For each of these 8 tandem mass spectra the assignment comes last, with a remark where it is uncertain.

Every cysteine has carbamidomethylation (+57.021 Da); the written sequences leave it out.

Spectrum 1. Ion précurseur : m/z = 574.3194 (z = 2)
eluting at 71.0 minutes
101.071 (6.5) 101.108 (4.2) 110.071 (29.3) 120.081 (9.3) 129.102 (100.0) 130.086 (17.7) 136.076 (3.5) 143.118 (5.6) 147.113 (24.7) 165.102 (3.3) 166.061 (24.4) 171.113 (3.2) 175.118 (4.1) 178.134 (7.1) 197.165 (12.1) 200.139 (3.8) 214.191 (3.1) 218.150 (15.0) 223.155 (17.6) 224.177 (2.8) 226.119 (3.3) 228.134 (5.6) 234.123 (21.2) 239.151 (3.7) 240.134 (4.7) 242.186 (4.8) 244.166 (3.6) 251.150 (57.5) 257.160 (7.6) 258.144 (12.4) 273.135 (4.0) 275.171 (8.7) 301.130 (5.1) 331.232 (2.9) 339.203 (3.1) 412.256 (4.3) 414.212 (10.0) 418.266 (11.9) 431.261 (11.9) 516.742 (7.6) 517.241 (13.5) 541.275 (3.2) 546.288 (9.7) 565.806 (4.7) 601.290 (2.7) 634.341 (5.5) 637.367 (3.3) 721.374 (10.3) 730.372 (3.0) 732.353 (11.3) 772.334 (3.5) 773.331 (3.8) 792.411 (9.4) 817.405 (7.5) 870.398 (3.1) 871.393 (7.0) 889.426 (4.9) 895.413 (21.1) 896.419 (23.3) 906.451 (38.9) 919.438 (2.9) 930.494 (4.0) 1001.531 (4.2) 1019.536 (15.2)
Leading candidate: KINASTDSLAK (prob. 0.99)
Mods: none
Annotation:
101.071 (6.5) [unassigned] 101.108 (4.2) [a1] 110.071 (29.3) [unassigned] 120.081 (9.3) [unassigned] 129.102 (100.0) [y1-18] 130.086 (17.7) [y1-17] 136.076 (3.5) [unassigned] 143.118 (5.6) [unassigned] 147.113 (24.7) [y1] 165.102 (3.3) [unassigned] 166.061 (24.4) [unassigned] 171.113 (3.2) [unassigned] 175.118 (4.1) [unassigned] 178.134 (7.1) [unassigned] 197.165 (12.1) [unassigned] 200.139 (3.8) [y2-18] 214.191 (3.1) [a2] 218.150 (15.0) [y2] 223.155 (17.6) [unassigned] 224.177 (2.8) [b2-18] 226.119 (3.3) [unassigned] 228.134 (5.6) [unassigned] 234.123 (21.2) [unassigned] 239.151 (3.7) [unassigned] 240.134 (4.7) [unassigned] 242.186 (4.8) [b2] 244.166 (3.6) [unassigned] 251.150 (57.5) [unassigned] 257.160 (7.6) [unassigned] 258.144 (12.4) [y5-18^2] 273.135 (4.0) [unassigned] 275.171 (8.7) [unassigned] 301.130 (5.1) [unassigned] 331.232 (2.9) [y3] 339.203 (3.1) [b3-17] 412.256 (4.3) [unassigned] 414.212 (10.0) [unassigned] 418.266 (11.9) [y4] 431.261 (11.9) [unassigned] 516.742 (7.6) [unassigned] 517.241 (13.5) [unassigned] 541.275 (3.2) [unassigned] 546.288 (9.7) [unassigned] 565.806 (4.7) [precursor-17^2] 601.290 (2.7) [unassigned] 634.341 (5.5) [y6] 637.367 (3.3) [unassigned] 721.374 (10.3) [y7] 730.372 (3.0) [b7] 732.353 (11.3) [unassigned] 772.334 (3.5) [unassigned] 773.331 (3.8) [unassigned] 792.411 (9.4) [y8] 817.405 (7.5) [b8] 870.398 (3.1) [unassigned] 871.393 (7.0) [unassigned] 889.426 (4.9) [y9-17] 895.413 (21.1) [unassigned] 896.419 (23.3) [unassigned] 906.451 (38.9) [y9] 919.438 (2.9) [unassigned] 930.494 (4.0) [b9] 1001.531 (4.2) [b10] 1019.536 (15.2) [y10]

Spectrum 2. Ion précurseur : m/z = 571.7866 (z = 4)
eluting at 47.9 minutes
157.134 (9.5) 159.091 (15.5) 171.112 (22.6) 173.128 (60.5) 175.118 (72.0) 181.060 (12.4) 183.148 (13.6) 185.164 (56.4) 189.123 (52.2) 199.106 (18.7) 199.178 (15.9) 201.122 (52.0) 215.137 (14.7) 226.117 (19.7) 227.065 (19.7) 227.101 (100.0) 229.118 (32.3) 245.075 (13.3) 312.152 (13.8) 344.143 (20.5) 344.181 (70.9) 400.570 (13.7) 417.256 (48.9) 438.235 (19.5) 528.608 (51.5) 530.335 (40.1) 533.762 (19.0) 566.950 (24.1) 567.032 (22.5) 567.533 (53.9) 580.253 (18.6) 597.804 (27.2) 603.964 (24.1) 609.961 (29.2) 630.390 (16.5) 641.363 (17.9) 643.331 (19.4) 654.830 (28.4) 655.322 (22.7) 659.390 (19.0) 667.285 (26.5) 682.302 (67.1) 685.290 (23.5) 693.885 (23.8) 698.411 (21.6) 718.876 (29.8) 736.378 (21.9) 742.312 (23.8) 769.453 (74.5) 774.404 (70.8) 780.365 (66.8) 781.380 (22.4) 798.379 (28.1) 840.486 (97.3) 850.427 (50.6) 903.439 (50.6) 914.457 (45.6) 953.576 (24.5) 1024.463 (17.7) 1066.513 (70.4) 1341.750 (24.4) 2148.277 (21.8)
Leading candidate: QDLVEDFKNKYEDEINKR isolated at M+1 (prob. 0.90)
Mods: none
Annotation:
157.134 (9.5) [unassigned] 159.091 (15.5) [unassigned] 171.112 (22.6) [unassigned] 173.128 (60.5) [unassigned] 175.118 (72.0) [y1] 181.060 (12.4) [unassigned] 183.148 (13.6) [unassigned] 185.164 (56.4) [unassigned] 189.123 (52.2) [unassigned] 199.106 (18.7) [unassigned] 199.178 (15.9) [unassigned] 201.122 (52.0) [unassigned] 215.137 (14.7) [unassigned] 226.117 (19.7) [unassigned] 227.065 (19.7) [b2-17] 227.101 (100.0) [unassigned] 229.118 (32.3) [unassigned] 245.075 (13.3) [unassigned] 312.152 (13.8) [unassigned] 344.143 (20.5) [int(VED)] 344.181 (70.9) [unassigned] 400.570 (13.7) [unassigned] 417.256 (48.9) [y3] 438.235 (19.5) [b4-18] 528.608 (51.5) [y12^3] 530.335 (40.1) [y4] 533.762 (19.0) [y8^2] 566.950 (24.1) [y13^3] 567.032 (22.5) [precursor-18^4] 567.533 (53.9) [unassigned] 580.253 (18.6) [unassigned] 597.804 (27.2) [y9^2] 603.964 (24.1) [unassigned] 609.961 (29.2) [y14^3] 630.390 (16.5) [unassigned] 641.363 (17.9) [y5-18] 643.331 (19.4) [unassigned] 654.830 (28.4) [y10^2] 655.322 (22.7) [unassigned] 659.390 (19.0) [y5] 667.285 (26.5) [unassigned] 682.302 (67.1) [b6-18] 685.290 (23.5) [unassigned] 693.885 (23.8) [unassigned] 698.411 (21.6) [unassigned] 718.876 (29.8) [y11^2] 736.378 (21.9) [unassigned] 742.312 (23.8) [unassigned] 769.453 (74.5) [unassigned] 774.404 (70.8) [y6] 780.365 (66.8) [unassigned] 781.380 (22.4) [unassigned] 798.379 (28.1) [unassigned] 840.486 (97.3) [unassigned] 850.427 (50.6) [unassigned] 903.439 (50.6) [y7] 914.457 (45.6) [y14^2] 953.576 (24.5) [unassigned] 1024.463 (17.7) [unassigned] 1066.513 (70.4) [y8] 1341.750 (24.4) [unassigned] 2148.277 (21.8) [unassigned]

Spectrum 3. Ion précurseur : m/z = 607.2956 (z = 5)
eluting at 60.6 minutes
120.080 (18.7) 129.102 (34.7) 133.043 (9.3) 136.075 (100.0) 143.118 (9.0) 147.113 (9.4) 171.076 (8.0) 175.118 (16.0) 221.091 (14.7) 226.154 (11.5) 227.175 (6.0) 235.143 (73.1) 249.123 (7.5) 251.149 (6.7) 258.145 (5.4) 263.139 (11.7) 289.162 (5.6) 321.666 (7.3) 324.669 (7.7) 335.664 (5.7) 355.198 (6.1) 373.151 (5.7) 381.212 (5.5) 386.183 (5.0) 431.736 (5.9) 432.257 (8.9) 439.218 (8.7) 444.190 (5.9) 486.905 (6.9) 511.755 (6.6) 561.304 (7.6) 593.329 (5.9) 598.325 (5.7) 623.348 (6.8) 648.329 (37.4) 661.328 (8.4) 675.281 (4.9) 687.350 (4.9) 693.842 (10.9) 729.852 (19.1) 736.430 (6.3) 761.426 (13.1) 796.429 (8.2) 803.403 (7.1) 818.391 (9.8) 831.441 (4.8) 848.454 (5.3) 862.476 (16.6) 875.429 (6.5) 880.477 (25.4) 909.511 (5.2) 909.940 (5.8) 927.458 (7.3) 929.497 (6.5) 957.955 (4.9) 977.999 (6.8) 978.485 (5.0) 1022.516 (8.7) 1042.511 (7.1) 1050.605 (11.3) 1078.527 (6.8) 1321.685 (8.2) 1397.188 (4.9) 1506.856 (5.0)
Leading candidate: YVPKEFNAETFTFHADICTLSEKER (prob. 0.99)
Mods: only the fixed ones
Annotation:
120.080 (18.7) [immonium F] 129.102 (34.7) [unassigned] 133.043 (9.3) [immonium C(cam)] 136.075 (100.0) [immonium Y] 143.118 (9.0) [unassigned] 147.113 (9.4) [unassigned] 171.076 (8.0) [unassigned] 175.118 (16.0) [y1] 221.091 (14.7) [unassigned] 226.154 (11.5) [int(PK)] 227.175 (6.0) [unassigned] 235.143 (73.1) [a2] 249.123 (7.5) [int(TF)] 251.149 (6.7) [unassigned] 258.145 (5.4) [int(KE)] 263.139 (11.7) [b2] 289.162 (5.6) [unassigned] 321.666 (7.3) [unassigned] 324.669 (7.7) [y5^2] 335.664 (5.7) [unassigned] 355.198 (6.1) [int(PKE)] 373.151 (5.7) [unassigned] 381.212 (5.5) [y6^2] 386.183 (5.0) [int(TFH)] 431.736 (5.9) [y7^2] 432.257 (8.9) [y3] 439.218 (8.7) [unassigned] 444.190 (5.9) [unassigned] 486.905 (6.9) [y12^3] 511.755 (6.6) [y8^2] 561.304 (7.6) [y4] 593.329 (5.9) [unassigned] 598.325 (5.7) [unassigned] 623.348 (6.8) [unassigned] 648.329 (37.4) [y5] 661.328 (8.4) [y11^2] 675.281 (4.9) [unassigned] 687.350 (4.9) [int(PKEFNA)] 693.842 (10.9) [unassigned] 729.852 (19.1) [y12^2] 736.430 (6.3) [unassigned] 761.426 (13.1) [y6] 796.429 (8.2) [unassigned] 803.403 (7.1) [y13^2] 818.391 (9.8) [unassigned] 831.441 (4.8) [unassigned] 848.454 (5.3) [unassigned] 862.476 (16.6) [y7] 875.429 (6.5) [unassigned] 880.477 (25.4) [unassigned] 909.511 (5.2) [unassigned] 909.940 (5.8) [unassigned] 927.458 (7.3) [y15^2] 929.497 (6.5) [unassigned] 957.955 (4.9) [unassigned] 977.999 (6.8) [unassigned] 978.485 (5.0) [unassigned] 1022.516 (8.7) [unassigned] 1042.511 (7.1) [y17^2] 1050.605 (11.3) [unassigned] 1078.527 (6.8) [b9] 1321.685 (8.2) [unassigned] 1397.188 (4.9) [unassigned] 1506.856 (5.0) [unassigned]

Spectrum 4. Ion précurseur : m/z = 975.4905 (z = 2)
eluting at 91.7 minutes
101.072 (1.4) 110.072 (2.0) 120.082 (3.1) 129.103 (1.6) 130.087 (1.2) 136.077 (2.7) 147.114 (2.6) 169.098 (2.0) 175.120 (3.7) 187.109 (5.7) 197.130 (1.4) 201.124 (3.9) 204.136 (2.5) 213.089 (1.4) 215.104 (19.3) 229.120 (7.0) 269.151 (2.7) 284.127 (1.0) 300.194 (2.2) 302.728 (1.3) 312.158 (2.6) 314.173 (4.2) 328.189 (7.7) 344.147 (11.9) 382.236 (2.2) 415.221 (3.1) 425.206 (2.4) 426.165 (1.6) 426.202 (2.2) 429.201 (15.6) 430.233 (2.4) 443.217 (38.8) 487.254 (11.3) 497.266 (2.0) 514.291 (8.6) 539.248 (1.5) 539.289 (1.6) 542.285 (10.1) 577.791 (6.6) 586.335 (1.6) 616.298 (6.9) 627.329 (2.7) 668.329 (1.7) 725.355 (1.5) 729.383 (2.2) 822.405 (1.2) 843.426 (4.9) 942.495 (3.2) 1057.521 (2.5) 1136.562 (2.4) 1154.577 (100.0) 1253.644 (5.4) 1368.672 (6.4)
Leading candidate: (+43.01)-PKVDVDVPDVNIEGPDAK (prob. 0.90)
Mods: carbamylation on the N-terminus
Annotation:
101.072 (1.4) [unassigned] 110.072 (2.0) [unassigned] 120.082 (3.1) [unassigned] 129.103 (1.6) [y1-18] 130.087 (1.2) [y1-17] 136.077 (2.7) [unassigned] 147.114 (2.6) [y1] 169.098 (2.0) [unassigned] 175.120 (3.7) [unassigned] 187.109 (5.7) [int(VD-28)] 197.130 (1.4) [int(VP)] 201.124 (3.9) [y2-17] 204.136 (2.5) [unassigned] 213.089 (1.4) [int(PD)] 215.104 (19.3) [int(VD)] 229.120 (7.0) [unassigned] 269.151 (2.7) [unassigned] 284.127 (1.0) [int(EGP)] 300.194 (2.2) [unassigned] 302.728 (1.3) [unassigned] 312.158 (2.6) [int(DVP)] 314.173 (4.2) [int(VDV)] 328.189 (7.7) [unassigned] 344.147 (11.9) [unassigned] 382.236 (2.2) [unassigned] 415.221 (3.1) [unassigned] 425.206 (2.4) [unassigned] 426.165 (1.6) [unassigned] 426.202 (2.2) [int(PDVN)] 429.201 (15.6) [int(VDVD)] 430.233 (2.4) [y4] 443.217 (38.8) [unassigned] 487.254 (11.3) [y5] 497.266 (2.0) [unassigned] 514.291 (8.6) [unassigned] 539.248 (1.5) [unassigned] 539.289 (1.6) [int(PDVNI)] 542.285 (10.1) [unassigned] 577.791 (6.6) [y11^2] 586.335 (1.6) [unassigned] 616.298 (6.9) [y6] 627.329 (2.7) [y12^2] 668.329 (1.7) [int(PDVNIE)] 725.355 (1.5) [unassigned] 729.383 (2.2) [y7] 822.405 (1.2) [unassigned] 843.426 (4.9) [y8] 942.495 (3.2) [y9] 1057.521 (2.5) [y10] 1136.562 (2.4) [y11-18] 1154.577 (100.0) [y11] 1253.644 (5.4) [y12] 1368.672 (6.4) [y13]

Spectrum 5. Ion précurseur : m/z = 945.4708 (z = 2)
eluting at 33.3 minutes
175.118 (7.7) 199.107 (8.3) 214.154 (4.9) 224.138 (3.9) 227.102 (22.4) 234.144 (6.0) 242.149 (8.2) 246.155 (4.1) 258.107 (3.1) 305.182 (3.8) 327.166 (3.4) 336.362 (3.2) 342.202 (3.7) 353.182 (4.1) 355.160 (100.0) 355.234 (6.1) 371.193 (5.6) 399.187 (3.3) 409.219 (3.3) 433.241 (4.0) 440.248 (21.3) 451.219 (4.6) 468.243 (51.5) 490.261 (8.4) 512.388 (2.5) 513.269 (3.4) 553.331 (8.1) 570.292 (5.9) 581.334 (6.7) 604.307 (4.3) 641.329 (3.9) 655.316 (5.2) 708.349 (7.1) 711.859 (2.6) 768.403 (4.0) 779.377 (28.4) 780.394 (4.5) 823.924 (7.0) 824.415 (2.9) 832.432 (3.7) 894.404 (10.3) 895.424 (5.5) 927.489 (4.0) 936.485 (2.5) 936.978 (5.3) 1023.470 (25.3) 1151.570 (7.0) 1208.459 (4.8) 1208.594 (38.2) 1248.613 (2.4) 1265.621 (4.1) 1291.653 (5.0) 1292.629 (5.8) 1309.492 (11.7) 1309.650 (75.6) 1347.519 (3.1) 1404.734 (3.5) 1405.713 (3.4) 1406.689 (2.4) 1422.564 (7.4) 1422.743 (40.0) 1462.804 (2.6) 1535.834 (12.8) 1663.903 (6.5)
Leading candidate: PEQLITGKEDAANNYAR (prob. 0.99)
Mods: none
Annotation:
175.118 (7.7) [y1] 199.107 (8.3) [a2] 214.154 (4.9) [int(QL-28)] 224.138 (3.9) [unassigned] 227.102 (22.4) [b2] 234.144 (6.0) [unassigned] 242.149 (8.2) [int(QL)] 246.155 (4.1) [y2] 258.107 (3.1) [int(EQ)] 305.182 (3.8) [unassigned] 327.166 (3.4) [a3] 336.362 (3.2) [unassigned] 342.202 (3.7) [unassigned] 353.182 (4.1) [int(EQL-18)] 355.160 (100.0) [b3] 355.234 (6.1) [int(QLI)] 371.193 (5.6) [int(EQL)] 399.187 (3.3) [unassigned] 409.219 (3.3) [y3] 433.241 (4.0) [unassigned] 440.248 (21.3) [a4] 451.219 (4.6) [b4-17] 468.243 (51.5) [b4] 490.261 (8.4) [b9-17^2] 512.388 (2.5) [unassigned] 513.269 (3.4) [unassigned] 553.331 (8.1) [a5] 570.292 (5.9) [unassigned] 581.334 (6.7) [b5] 604.307 (4.3) [unassigned] 641.329 (3.9) [unassigned] 655.316 (5.2) [y12^2] 708.349 (7.1) [y6] 711.859 (2.6) [y13^2] 768.403 (4.0) [y14^2] 779.377 (28.4) [y7] 780.394 (4.5) [unassigned] 823.924 (7.0) [unassigned] 824.415 (2.9) [unassigned] 832.432 (3.7) [y15^2] 894.404 (10.3) [y8] 895.424 (5.5) [unassigned] 927.489 (4.0) [unassigned] 936.485 (2.5) [unassigned] 936.978 (5.3) [unassigned] 1023.470 (25.3) [unassigned] 1151.570 (7.0) [unassigned] 1208.459 (4.8) [unassigned] 1208.594 (38.2) [unassigned] 1248.613 (2.4) [unassigned] 1265.621 (4.1) [unassigned] 1291.653 (5.0) [unassigned] 1292.629 (5.8) [unassigned] 1309.492 (11.7) [unassigned] 1309.650 (75.6) [unassigned] 1347.519 (3.1) [unassigned] 1404.734 (3.5) [unassigned] 1405.713 (3.4) [unassigned] 1406.689 (2.4) [unassigned] 1422.564 (7.4) [unassigned] 1422.743 (40.0) [unassigned] 1462.804 (2.6) [unassigned] 1535.834 (12.8) [unassigned] 1663.903 (6.5) [unassigned]

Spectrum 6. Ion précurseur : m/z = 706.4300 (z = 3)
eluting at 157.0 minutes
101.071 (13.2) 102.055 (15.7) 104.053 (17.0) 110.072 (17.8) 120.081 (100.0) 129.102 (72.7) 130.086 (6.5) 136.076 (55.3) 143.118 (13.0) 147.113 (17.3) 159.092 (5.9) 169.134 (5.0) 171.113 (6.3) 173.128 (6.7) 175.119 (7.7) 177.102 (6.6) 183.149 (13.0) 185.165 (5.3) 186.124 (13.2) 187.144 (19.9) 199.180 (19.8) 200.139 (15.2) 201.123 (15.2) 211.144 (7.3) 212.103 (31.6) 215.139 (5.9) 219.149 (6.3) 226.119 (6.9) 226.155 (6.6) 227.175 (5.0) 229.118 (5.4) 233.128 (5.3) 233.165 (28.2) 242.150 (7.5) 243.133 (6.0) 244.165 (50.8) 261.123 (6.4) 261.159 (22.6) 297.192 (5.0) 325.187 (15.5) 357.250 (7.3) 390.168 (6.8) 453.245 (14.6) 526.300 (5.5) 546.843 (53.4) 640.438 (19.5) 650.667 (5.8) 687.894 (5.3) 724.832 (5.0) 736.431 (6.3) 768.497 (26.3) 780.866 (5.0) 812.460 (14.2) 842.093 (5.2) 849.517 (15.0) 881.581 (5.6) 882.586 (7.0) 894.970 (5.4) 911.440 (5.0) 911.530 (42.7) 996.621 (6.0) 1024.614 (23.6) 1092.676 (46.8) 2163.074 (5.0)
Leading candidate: GKVTIAQGGVLPNIQAVLLPK isolated at M+1 (prob. 0.90)
Mods: none
Annotation:
101.071 (13.2) [immonium Q] 102.055 (15.7) [unassigned] 104.053 (17.0) [unassigned] 110.072 (17.8) [unassigned] 120.081 (100.0) [unassigned] 129.102 (72.7) [y1-18] 130.086 (6.5) [y1-17] 136.076 (55.3) [unassigned] 143.118 (13.0) [unassigned] 147.113 (17.3) [y1] 159.092 (5.9) [unassigned] 169.134 (5.0) [unassigned] 171.113 (6.3) [unassigned] 173.128 (6.7) [unassigned] 175.119 (7.7) [unassigned] 177.102 (6.6) [unassigned] 183.149 (13.0) [unassigned] 185.165 (5.3) [unassigned] 186.124 (13.2) [b2] 187.144 (19.9) [unassigned] 199.180 (19.8) [unassigned] 200.139 (15.2) [unassigned] 201.123 (15.2) [unassigned] 211.144 (7.3) [unassigned] 212.103 (31.6) [unassigned] 215.139 (5.9) [unassigned] 219.149 (6.3) [unassigned] 226.119 (6.9) [unassigned] 226.155 (6.6) [y2-18] 227.175 (5.0) [unassigned] 229.118 (5.4) [unassigned] 233.128 (5.3) [unassigned] 233.165 (28.2) [unassigned] 242.150 (7.5) [unassigned] 243.133 (6.0) [unassigned] 244.165 (50.8) [y2] 261.123 (6.4) [unassigned] 261.159 (22.6) [unassigned] 297.192 (5.0) [unassigned] 325.187 (15.5) [int(LPN)] 357.250 (7.3) [y3] 390.168 (6.8) [unassigned] 453.245 (14.6) [int(PNIQ)] 526.300 (5.5) [unassigned] 546.843 (53.4) [y10^2] 640.438 (19.5) [y6] 650.667 (5.8) [unassigned] 687.894 (5.3) [unassigned] 724.832 (5.0) [unassigned] 736.431 (6.3) [unassigned] 768.497 (26.3) [y7] 780.866 (5.0) [unassigned] 812.460 (14.2) [b9] 842.093 (5.2) [unassigned] 849.517 (15.0) [unassigned] 881.581 (5.6) [y8] 882.586 (7.0) [y8 isotope] 894.970 (5.4) [unassigned] 911.440 (5.0) [unassigned] 911.530 (42.7) [b10] 996.621 (6.0) [a11] 1024.614 (23.6) [b11] 1092.676 (46.8) [y10] 2163.074 (5.0) [unassigned]

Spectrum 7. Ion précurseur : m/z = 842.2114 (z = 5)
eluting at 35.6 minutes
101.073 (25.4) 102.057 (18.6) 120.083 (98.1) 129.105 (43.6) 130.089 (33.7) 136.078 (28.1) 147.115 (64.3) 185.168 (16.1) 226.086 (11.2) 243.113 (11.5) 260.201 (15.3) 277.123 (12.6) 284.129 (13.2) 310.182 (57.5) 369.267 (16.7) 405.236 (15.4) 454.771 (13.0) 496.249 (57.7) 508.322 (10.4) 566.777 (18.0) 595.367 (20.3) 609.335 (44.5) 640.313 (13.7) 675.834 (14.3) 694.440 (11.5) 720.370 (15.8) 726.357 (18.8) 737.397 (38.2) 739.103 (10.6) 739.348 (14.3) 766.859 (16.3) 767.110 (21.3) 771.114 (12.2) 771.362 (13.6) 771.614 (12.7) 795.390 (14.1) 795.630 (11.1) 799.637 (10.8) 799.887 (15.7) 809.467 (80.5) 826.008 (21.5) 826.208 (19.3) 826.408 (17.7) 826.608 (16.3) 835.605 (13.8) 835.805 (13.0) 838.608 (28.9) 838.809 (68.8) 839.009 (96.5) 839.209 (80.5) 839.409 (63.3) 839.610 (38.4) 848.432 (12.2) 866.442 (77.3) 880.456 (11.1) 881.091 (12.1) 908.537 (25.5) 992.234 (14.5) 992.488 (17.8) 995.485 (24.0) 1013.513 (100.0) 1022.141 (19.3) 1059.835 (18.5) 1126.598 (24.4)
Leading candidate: CYAKVFDEFKPLVEEPQNLIKQNCELFEQLGEYK isolated at M+1 (prob. 0.20) / CYAKVFDEFKPLVEEPQN(+0.98)LIKQNCELFEQLGEYK (prob. 0.10) / CYAKVFDEFKPLVEEPQNLIKQN(+0.98)CELFEQLGEYK (prob. 0.10) / CYAKVFDEFKPLVEEPQNLIKQ(+0.98)NCELFEQLGEYK (prob. 0.10) / anything else (prob. 0.50)
Annotation, assuming the first:
101.073 (25.4) [immonium Q] 102.057 (18.6) [immonium E] 120.083 (98.1) [immonium F] 129.105 (43.6) [y1-18] 130.089 (33.7) [y1-17] 136.078 (28.1) [immonium Y] 147.115 (64.3) [y1] 185.168 (16.1) [unassigned] 226.086 (11.2) [unassigned] 243.113 (11.5) [unassigned] 260.201 (15.3) [unassigned] 277.123 (12.6) [unassigned] 284.129 (13.2) [unassigned] 310.182 (57.5) [y2] 369.267 (16.7) [unassigned] 405.236 (15.4) [unassigned] 454.771 (13.0) [unassigned] 496.249 (57.7) [y4] 508.322 (10.4) [unassigned] 566.777 (18.0) [unassigned] 595.367 (20.3) [unassigned] 609.335 (44.5) [y5] 640.313 (13.7) [unassigned] 675.834 (14.3) [unassigned] 694.440 (11.5) [int(PQNLIK)] 720.370 (15.8) [y6-17] 726.357 (18.8) [unassigned] 737.397 (38.2) [y6] 739.103 (10.6) [unassigned] 739.348 (14.3) [unassigned] 766.859 (16.3) [unassigned] 767.110 (21.3) [unassigned] 771.114 (12.2) [unassigned] 771.362 (13.6) [unassigned] 771.614 (12.7) [unassigned] 795.390 (14.1) [unassigned] 795.630 (11.1) [unassigned] 799.637 (10.8) [unassigned] 799.887 (15.7) [unassigned] 809.467 (80.5) [unassigned] 826.008 (21.5) [unassigned] 826.208 (19.3) [unassigned] 826.408 (17.7) [unassigned] 826.608 (16.3) [unassigned] 835.605 (13.8) [unassigned] 835.805 (13.0) [unassigned] 838.608 (28.9) [unassigned] 838.809 (68.8) [unassigned] 839.009 (96.5) [unassigned] 839.209 (80.5) [unassigned] 839.409 (63.3) [unassigned] 839.610 (38.4) [unassigned] 848.432 (12.2) [y7-18] 866.442 (77.3) [y7] 880.456 (11.1) [unassigned] 881.091 (12.1) [unassigned] 908.537 (25.5) [unassigned] 992.234 (14.5) [unassigned] 992.488 (17.8) [unassigned] 995.485 (24.0) [unassigned] 1013.513 (100.0) [y8] 1022.141 (19.3) [unassigned] 1059.835 (18.5) [unassigned] 1126.598 (24.4) [y9]

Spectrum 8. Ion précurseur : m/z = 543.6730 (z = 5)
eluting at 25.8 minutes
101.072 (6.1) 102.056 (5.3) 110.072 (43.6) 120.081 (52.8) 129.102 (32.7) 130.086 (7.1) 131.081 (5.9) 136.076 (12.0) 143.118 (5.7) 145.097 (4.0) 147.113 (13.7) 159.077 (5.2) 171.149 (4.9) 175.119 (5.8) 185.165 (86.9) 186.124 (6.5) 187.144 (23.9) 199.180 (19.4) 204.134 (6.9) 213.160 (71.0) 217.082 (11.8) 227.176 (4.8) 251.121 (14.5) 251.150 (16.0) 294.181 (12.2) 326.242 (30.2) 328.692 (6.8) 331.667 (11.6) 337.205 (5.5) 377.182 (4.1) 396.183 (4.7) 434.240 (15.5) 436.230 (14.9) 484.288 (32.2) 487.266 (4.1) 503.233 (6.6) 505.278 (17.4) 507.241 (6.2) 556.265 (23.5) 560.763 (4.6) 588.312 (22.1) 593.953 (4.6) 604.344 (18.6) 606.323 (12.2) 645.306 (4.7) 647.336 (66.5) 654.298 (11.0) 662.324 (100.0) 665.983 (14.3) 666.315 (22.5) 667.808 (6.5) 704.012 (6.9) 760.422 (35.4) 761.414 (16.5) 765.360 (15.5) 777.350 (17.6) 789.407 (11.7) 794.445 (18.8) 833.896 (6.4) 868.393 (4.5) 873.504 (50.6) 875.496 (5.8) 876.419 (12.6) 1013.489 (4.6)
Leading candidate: KGTFATLSELHCDKLHVDPENFR (prob. 0.99)
Mods: only the fixed ones
Annotation:
101.072 (6.1) [unassigned] 102.056 (5.3) [immonium E] 110.072 (43.6) [immonium H] 120.081 (52.8) [immonium F] 129.102 (32.7) [unassigned] 130.086 (7.1) [unassigned] 131.081 (5.9) [unassigned] 136.076 (12.0) [unassigned] 143.118 (5.7) [unassigned] 145.097 (4.0) [unassigned] 147.113 (13.7) [unassigned] 159.077 (5.2) [unassigned] 171.149 (4.9) [unassigned] 175.119 (5.8) [y1] 185.165 (86.9) [unassigned] 186.124 (6.5) [b2] 187.144 (23.9) [unassigned] 199.180 (19.4) [unassigned] 204.134 (6.9) [unassigned] 213.160 (71.0) [unassigned] 217.082 (11.8) [unassigned] 227.176 (4.8) [unassigned] 251.121 (14.5) [unassigned] 251.150 (16.0) [unassigned] 294.181 (12.2) [unassigned] 326.242 (30.2) [unassigned] 328.692 (6.8) [unassigned] 331.667 (11.6) [y5^2] 337.205 (5.5) [unassigned] 377.182 (4.1) [int(GTFA)] 396.183 (4.7) [unassigned] 434.240 (15.5) [b4] 436.230 (14.9) [y3] 484.288 (32.2) [unassigned] 487.266 (4.1) [b5-18] 503.233 (6.6) [unassigned] 505.278 (17.4) [b5] 507.241 (6.2) [y8^2] 556.265 (23.5) [y13^3] 560.763 (4.6) [unassigned] 588.312 (22.1) [b6-18] 593.953 (4.6) [y14^3] 604.344 (18.6) [unassigned] 606.323 (12.2) [b6] 645.306 (4.7) [y5-17] 647.336 (66.5) [unassigned] 654.298 (11.0) [unassigned] 662.324 (100.0) [y5] 665.983 (14.3) [y16^3] 666.315 (22.5) [y16^3 isotope] 667.808 (6.5) [unassigned] 704.012 (6.9) [unassigned] 760.422 (35.4) [unassigned] 761.414 (16.5) [unassigned] 765.360 (15.5) [y12^2] 777.350 (17.6) [y6] 789.407 (11.7) [b8-17] 794.445 (18.8) [unassigned] 833.896 (6.4) [y13^2] 868.393 (4.5) [unassigned] 873.504 (50.6) [unassigned] 875.496 (5.8) [unassigned] 876.419 (12.6) [y7] 1013.489 (4.6) [y8]

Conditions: The sample originates from Homo sapiens. The fragmentation method was HCD.